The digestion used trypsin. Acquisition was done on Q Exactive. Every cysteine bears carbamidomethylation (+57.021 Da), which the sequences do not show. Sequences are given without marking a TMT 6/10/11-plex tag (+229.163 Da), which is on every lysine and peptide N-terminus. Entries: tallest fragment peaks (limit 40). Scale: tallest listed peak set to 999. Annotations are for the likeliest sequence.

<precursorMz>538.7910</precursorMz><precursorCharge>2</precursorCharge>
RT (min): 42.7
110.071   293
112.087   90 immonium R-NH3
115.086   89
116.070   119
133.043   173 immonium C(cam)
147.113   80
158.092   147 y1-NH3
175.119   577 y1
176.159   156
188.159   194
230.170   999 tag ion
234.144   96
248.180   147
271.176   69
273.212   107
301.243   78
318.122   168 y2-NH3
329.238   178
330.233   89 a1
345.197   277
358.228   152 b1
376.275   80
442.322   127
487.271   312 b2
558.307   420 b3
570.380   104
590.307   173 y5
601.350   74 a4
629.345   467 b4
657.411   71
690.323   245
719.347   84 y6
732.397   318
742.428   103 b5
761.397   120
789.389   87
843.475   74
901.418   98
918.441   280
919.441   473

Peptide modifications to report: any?
No modifications to list.

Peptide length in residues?
Residues: 7.

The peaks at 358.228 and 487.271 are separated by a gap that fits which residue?
For a gap of 129.043, the match is glutamate (E), with residue mass 129.043.

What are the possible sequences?
QEAALCR, 99%

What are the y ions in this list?
y1, y5 and y6.